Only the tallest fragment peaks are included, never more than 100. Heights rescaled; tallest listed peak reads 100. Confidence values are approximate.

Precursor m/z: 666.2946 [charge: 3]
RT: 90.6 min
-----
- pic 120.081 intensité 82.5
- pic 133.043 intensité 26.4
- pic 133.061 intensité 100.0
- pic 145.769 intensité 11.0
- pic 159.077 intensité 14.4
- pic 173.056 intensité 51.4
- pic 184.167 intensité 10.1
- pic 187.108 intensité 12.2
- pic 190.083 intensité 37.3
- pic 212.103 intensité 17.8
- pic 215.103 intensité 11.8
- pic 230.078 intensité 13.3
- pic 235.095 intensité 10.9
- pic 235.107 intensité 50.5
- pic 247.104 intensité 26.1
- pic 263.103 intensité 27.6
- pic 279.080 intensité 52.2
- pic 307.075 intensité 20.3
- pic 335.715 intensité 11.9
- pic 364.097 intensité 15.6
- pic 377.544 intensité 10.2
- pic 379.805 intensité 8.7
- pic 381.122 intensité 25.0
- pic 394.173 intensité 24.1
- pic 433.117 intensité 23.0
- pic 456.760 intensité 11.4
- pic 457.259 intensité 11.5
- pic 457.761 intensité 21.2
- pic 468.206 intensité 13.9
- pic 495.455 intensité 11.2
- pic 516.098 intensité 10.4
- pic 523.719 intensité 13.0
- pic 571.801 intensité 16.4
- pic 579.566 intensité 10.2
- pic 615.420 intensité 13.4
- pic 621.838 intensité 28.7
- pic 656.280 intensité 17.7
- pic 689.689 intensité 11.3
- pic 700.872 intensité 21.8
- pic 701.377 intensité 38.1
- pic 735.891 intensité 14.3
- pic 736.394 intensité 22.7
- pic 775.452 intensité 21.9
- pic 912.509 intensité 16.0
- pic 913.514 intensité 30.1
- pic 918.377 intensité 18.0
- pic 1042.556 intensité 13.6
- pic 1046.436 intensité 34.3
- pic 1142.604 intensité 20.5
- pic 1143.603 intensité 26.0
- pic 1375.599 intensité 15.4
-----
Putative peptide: DFFEHNQQLTDVEFGGN
Probability: 0.99
Calculated mass: 1995.8599 Da | Error: +1.0 ppm | Matched intensity: 44% | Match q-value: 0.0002 | Stretches of unproven order: D1-F2, F3-Q7, L9-D11, V12-E13
Ions assigned: 120.081 [immonium F] | 133.061 [y(1)] | 173.056 [y(2)-17] | 187.108 [DV-28 internal] | 190.083 [y(2)] | 215.103 [DV internal] | 230.078 [y(3)-17] | 235.107 [a(2)] | 247.104 [y(3)] | 263.103 [b(2)] | 394.173 [y(4)] | 523.719 [b(8)^2+] | 918.377 [b(7)] | 1046.436 [b(8)] | 1375.599 [b(11)]

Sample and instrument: Protease used: Asp-N. Fragment spectra were generated by HCD and measured on Orbitrap Exploris 480.